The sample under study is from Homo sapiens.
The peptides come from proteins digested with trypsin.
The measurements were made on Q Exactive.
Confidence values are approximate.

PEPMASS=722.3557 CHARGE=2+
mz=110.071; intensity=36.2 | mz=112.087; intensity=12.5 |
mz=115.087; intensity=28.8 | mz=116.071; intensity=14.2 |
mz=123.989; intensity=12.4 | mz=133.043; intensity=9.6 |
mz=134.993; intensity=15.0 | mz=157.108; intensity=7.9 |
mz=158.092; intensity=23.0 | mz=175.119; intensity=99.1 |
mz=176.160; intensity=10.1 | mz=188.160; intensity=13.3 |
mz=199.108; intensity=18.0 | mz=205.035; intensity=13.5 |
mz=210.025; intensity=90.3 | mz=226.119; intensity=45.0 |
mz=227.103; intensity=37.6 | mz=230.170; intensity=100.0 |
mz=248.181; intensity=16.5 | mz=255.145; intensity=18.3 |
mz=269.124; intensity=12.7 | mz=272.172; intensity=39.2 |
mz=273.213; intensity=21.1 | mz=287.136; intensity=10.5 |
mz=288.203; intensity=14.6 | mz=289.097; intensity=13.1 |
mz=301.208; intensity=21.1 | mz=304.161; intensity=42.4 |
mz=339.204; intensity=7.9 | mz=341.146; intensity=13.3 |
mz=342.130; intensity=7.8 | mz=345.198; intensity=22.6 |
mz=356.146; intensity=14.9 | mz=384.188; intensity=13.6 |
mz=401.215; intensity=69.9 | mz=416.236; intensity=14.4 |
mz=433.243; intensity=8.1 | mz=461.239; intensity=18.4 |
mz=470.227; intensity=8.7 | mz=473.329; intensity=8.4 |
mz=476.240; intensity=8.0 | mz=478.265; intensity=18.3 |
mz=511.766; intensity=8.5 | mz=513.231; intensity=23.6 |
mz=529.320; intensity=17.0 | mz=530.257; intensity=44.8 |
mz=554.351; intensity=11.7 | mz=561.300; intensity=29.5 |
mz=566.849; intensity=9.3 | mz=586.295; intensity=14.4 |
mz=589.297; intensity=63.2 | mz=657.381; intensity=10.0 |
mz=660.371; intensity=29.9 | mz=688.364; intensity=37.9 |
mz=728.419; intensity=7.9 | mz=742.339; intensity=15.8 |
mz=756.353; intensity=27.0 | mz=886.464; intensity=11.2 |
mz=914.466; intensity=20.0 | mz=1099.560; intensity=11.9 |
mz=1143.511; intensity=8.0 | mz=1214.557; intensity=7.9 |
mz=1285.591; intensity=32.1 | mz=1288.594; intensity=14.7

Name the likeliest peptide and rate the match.
1) [+229.1629]-AC[+57.0215]QVPEPEER: 99%

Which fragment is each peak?
imm R-NH3 at 112.087; imm C(cam) at 133.043; y1-H2O at 157.108; y1-NH3 at 158.092; y1 at 175.119; cleaved tag at 230.170; a1 at 273.213; y2-NH3 at 287.136; b1 at 301.208; y2 at 304.161; internal-EPE at 356.146; a2 at 433.243; b2 at 461.239; y4-NH3 at 513.231; y4 at 530.257; a3 at 561.300; b3 at 589.297; a4 at 660.371; b4 at 688.364; y6 at 756.353; a6 at 886.464; b6 at 914.466; y9 at 1143.511

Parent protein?
Ras GTPase-activating-like protein IQGAP3 (IQGAP3, Q86VI3), residues 1253 to 1262.

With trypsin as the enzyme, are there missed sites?
It has none.

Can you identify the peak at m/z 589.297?
Assignment for m/z 589.297: b3, i.e. the first 3 residues (ACQ), charge 1+.

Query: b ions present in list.
b1, b2, b3, b4 and b6.